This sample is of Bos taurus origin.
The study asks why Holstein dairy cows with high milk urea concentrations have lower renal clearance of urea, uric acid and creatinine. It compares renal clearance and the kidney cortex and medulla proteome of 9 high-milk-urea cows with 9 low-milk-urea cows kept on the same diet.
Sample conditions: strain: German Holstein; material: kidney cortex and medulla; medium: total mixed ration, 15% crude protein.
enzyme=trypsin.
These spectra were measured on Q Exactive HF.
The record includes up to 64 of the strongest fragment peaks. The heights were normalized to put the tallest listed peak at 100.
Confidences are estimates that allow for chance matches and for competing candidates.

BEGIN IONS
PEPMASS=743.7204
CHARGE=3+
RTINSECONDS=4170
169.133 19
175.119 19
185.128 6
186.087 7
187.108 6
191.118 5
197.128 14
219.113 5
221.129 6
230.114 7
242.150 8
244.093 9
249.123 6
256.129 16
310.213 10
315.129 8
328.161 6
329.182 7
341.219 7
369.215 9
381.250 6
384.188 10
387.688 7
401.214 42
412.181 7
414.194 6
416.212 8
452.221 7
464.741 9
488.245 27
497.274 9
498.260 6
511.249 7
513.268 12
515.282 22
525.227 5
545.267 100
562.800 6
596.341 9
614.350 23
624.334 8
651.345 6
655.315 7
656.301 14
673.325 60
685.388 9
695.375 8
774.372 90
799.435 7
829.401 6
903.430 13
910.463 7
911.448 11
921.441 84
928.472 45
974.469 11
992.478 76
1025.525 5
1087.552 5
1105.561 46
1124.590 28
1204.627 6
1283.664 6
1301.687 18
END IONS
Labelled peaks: 175.119 y1, 401.214 y3, 488.245 y4, 545.267 y5, 673.325 y6, 774.372 y7, 387.688 y7^2, 921.441 y8, 992.478 y9, 1105.561 y10, 1204.627 y11, 1301.687 y12, 651.345 y12^2, 187.108 b2, 515.282 b5, 614.350 b6, 685.388 b7, 799.435 b8, 928.472 b9, 1025.525 b10, 1124.590 b11, 384.188 y3-NH3, 655.315 y6-H2O, 656.301 y6-NH3, 328.161 y6-H2O^2, 903.430 y8-H2O, 452.221 y8-H2O^2, 974.469 y9-H2O, 1087.552 y10-H2O, 1283.664 y12-H2O, 256.129 b3-H2O, 369.215 b4-H2O, 497.274 b5-H2O, 498.260 b5-NH3, 596.341 b6-H2O, 910.463 b9-H2O, 911.448 b9-NH3, 169.133 internal PV-CO, 185.128 internal LA, 186.087 internal AN, 191.118 internal AF-CO, 197.128 internal PV, 219.113 internal AF, 221.129 internal FT-CO, 230.114 internal TQ, 242.150 internal LQ, 244.093 internal NE, 249.123 internal FT, 310.213 internal PVL, 315.129 internal ANE, 329.182 internal SLQ, 341.219 internal LQV, 381.250 internal PVLA, 412.181 internal ANEP, 416.212 internal SSLQ
Matches:
- VSSLQVANEPVLAFTQGSPER 0.99
PTMs: none
Calculated monoisotopic mass: 2228.1437 Da
Precursor mass error: -1.9 ppm
Bonds covered: 16 of 20
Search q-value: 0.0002
From protein: Delta-1-pyrroline-5-carboxylate dehydrogenase, mitochondrial (ALDH4A1, A7YWE4)
Protein's organism: Bos taurus
Neutral mass: 2228.139 Da